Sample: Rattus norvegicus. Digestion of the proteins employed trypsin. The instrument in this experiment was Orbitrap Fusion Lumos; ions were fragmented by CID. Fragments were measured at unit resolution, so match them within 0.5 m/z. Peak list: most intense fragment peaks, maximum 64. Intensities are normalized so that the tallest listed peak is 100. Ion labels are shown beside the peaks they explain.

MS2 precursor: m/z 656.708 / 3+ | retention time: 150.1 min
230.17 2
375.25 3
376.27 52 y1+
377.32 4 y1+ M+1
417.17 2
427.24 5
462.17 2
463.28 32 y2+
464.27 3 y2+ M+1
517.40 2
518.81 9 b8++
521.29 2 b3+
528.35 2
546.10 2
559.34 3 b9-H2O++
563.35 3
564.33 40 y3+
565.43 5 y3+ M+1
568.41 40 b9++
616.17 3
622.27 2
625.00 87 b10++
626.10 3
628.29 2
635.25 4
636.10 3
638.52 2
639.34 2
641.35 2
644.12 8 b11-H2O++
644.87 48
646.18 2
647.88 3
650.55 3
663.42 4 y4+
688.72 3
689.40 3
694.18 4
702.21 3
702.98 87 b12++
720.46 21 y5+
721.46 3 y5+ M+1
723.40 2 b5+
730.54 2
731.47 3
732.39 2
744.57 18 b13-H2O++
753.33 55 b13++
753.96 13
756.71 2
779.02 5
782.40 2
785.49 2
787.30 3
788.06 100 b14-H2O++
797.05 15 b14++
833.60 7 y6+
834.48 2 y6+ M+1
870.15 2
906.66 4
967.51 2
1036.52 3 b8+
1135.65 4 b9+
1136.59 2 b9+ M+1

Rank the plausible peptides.
[TMT6plex]-SGFTTANQVLGVTSK[TMT6plex]
Estimated probability: 99%
Alternative assignments: none